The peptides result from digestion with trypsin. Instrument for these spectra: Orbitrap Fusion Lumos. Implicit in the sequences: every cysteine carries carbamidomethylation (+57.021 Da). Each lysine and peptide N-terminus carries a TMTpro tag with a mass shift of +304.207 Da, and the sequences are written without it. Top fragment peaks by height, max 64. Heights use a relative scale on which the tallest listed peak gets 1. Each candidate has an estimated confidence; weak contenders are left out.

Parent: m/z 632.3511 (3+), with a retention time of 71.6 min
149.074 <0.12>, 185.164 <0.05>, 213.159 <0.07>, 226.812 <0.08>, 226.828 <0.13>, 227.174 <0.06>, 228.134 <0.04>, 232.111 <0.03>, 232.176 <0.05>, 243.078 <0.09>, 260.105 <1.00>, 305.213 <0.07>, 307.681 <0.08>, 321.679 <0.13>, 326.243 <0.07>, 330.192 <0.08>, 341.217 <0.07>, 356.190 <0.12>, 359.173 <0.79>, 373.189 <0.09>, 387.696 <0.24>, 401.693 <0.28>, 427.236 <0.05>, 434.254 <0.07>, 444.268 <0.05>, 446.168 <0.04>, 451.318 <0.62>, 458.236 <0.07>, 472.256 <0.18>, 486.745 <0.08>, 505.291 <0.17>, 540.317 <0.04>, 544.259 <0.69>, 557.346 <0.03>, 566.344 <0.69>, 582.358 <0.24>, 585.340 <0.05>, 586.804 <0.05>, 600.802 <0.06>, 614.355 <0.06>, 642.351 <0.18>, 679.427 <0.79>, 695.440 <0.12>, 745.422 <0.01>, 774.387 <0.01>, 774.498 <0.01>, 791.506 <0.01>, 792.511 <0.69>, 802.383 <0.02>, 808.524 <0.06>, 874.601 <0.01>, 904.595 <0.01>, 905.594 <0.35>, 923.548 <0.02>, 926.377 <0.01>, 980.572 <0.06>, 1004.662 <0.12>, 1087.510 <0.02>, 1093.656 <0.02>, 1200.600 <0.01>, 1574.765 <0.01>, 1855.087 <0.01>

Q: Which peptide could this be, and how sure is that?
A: EAHCLGDLLMK 99%

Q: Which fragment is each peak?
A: [(305.21, "intact tag"), (321.68, "b3(2+)"), (401.69, "b4(2+)"), (434.25, "b1"), (446.17, "internal-CLGD"), (451.32, "y1"), (458.24, "b5(2+)"), (486.75, "b6(2+)"), (505.29, "b2"), (544.26, "b7(2+)"), (582.36, "y2"), (600.80, "b8(2+)"), (614.36, "a3"), (642.35, "b3"), (695.44, "y3"), (774.39, "a4"), (802.38, "b4"), (808.52, "y4"), (923.55, "y5"), (980.57, "y6"), (1087.51, "b7"), (1093.66, "y7"), (1200.60, "b8")]

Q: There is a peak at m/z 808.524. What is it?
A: You are looking at y4 at m/z 808.524, which corresponds to the last 4 residues (LLMK), charge 1+.

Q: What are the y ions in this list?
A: y1, y2, y3, y4, y5, y6 and y7.